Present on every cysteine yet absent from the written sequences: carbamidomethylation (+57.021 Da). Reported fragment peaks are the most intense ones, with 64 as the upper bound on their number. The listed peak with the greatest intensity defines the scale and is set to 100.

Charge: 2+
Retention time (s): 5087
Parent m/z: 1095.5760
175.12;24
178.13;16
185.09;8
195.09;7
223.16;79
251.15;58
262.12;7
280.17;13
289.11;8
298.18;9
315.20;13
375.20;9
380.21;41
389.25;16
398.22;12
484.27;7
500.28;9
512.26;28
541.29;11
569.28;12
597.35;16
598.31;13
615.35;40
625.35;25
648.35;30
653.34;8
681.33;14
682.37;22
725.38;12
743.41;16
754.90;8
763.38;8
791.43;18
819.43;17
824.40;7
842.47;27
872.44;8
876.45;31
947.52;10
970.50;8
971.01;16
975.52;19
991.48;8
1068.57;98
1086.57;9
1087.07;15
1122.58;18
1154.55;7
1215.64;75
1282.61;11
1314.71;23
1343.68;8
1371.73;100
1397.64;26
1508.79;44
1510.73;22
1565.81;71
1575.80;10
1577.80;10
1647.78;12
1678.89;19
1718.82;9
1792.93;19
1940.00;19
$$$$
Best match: HIFNLGHGVFPEVQPETLR
Match confidence: 0.99
PTMs: none
Mass error: -0.3 ppm
Explained intensity: 79%
Source protein: Uroporphyrinogen decarboxylase (hemE, P67419)
Organism: Staphylococcus aureus
Residues the ladder does not order: H1-I2, P11-E12, P15-E16, T17-L18
Ions assigned: y12 1371.73; y9 1068.57; a2 223.16; y10 1215.64; y14 1565.81; b2 251.15; y13 1508.79; b3-H2O 380.21; y5 615.35; b8 876.45; b4 512.26; y7 842.47; b5 625.35; y1 175.12; y11 1314.71; b6 682.37; y15 1678.89; y17 1940.00; y16 1792.93; b9 975.52; b10 1122.58; a7 791.43; b7 819.43; a5 597.35; y6 743.41; y17 2+ isotope 971.01; y3 389.25; precursor-NH3 2+ 1087.07; y5-NH3 598.31; b3 398.22; a9 947.52; b14 1575.80; precursor-H2O 2+ 1086.57; int. IFN 375.20; y4-H2O 500.28; y13 2+ 754.90; y17 2+ 970.50; int. GH 195.09; int. FN 262.12; a4 484.27

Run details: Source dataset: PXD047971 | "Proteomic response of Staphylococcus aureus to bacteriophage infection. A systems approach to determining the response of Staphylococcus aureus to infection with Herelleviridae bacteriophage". Species: Staphylococcus aureus. The protein sample was treated with trypsin for digestion. Instrument used: Q Exactive HF.